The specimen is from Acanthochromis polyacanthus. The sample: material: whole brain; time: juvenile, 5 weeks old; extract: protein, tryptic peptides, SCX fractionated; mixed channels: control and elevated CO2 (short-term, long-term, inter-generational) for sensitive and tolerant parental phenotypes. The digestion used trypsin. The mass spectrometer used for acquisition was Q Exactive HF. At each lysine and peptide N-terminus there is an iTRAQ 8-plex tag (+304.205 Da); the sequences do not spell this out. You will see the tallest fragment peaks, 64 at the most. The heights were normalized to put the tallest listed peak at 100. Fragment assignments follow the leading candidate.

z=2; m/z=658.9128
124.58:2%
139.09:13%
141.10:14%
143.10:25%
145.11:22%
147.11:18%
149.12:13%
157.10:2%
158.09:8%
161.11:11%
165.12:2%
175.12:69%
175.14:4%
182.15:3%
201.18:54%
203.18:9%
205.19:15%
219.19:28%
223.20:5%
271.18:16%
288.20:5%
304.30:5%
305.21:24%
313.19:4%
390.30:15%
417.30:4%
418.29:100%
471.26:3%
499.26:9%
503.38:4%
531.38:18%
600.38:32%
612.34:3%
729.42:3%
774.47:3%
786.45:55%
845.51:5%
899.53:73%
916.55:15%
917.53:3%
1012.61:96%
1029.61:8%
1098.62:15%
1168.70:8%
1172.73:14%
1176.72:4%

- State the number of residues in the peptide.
  A total of 10 residues.

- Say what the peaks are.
  y1 at 175.12, y2 at 288.20, y6 at 600.38, y7 at 729.42, y8 at 786.45, y9 at 899.53, b1 at 418.29, b2 at 531.38, b5 at 774.47, b6 at 845.51, b7 at 916.55, b8 at 1029.61, y1-NH3 at 158.09, y2-NH3 at 271.18, a1 at 390.30, a2 at 503.38, cleaved tag at 305.21

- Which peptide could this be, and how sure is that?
  LIGEGAAILR - 0.99

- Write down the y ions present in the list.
  y1, y2, y6, y7, y8 and y9.

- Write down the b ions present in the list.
  b1, b2, b5, b6, b7 and b8.

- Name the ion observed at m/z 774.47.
  For m/z 774.47, the assignment is b5: the first 5 residues (LIGEG), charge 1+.